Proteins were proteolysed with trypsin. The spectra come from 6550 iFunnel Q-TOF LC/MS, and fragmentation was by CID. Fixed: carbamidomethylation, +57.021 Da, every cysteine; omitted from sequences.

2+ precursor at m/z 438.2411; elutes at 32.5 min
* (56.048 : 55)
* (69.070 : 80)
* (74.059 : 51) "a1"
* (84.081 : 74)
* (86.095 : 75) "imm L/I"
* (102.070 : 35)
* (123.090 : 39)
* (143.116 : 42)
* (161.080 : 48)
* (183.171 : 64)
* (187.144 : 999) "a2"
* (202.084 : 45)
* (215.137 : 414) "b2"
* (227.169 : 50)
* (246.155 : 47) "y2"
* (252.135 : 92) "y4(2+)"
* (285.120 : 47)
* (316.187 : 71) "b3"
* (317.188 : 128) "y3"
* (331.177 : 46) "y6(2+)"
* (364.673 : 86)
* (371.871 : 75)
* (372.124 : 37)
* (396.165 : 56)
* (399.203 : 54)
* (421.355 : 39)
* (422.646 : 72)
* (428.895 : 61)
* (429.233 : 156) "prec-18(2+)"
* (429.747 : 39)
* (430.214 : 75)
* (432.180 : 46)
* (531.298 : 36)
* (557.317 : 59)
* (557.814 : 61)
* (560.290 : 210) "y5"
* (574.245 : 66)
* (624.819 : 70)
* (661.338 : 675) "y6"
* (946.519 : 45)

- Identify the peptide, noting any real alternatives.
  1) TITGWAAR: strong

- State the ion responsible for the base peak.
  The peak at m/z 187.144 is assigned to a2, which represents the first 2 residues (TI), charge 1+, minus CO.

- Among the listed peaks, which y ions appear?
  y2, y3, y4, y5 and y6.

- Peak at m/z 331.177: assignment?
  Peak at m/z 331.177, assigned y6(2+): the last 6 residues (TGWAAR), charge 2+.

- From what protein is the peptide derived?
  Cinnamyl alcohol dehydrogenase (CAD1, A0A679C7U4), residues 9 to 16 (shared; other genes: 1).